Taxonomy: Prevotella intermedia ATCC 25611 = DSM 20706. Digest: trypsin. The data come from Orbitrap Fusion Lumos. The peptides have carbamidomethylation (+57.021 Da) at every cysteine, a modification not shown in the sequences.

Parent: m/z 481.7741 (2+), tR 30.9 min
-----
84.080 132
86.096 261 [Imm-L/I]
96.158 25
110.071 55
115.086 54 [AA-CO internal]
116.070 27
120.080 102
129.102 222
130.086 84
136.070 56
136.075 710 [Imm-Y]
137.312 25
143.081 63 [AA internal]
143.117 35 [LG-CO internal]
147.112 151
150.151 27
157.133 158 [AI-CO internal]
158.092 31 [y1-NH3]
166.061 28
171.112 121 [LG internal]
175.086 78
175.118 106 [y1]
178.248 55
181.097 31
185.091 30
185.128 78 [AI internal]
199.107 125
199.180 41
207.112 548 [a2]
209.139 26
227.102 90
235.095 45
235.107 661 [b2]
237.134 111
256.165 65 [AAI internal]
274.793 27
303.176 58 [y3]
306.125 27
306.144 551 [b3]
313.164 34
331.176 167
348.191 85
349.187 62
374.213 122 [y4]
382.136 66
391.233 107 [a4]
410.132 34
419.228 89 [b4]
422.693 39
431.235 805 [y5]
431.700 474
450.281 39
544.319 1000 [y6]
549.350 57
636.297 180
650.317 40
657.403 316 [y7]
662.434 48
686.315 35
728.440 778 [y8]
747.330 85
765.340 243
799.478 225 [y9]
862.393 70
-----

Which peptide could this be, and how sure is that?
YAAILGAGAR
P(correct): 0.99

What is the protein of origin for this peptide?
Hydrophobe/amphiphile efflux-1 family RND transporter (CTM46_04675, A0A2D3LJT1), residues 980 to 989; number of other genes with the same peptide: 12.

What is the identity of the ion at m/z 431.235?
Identity of m/z 431.235: y5 - the last 5 residues (GAGAR), charge 1+.

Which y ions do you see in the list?
y1, y3, y4, y5, y6, y7, y8 and y9.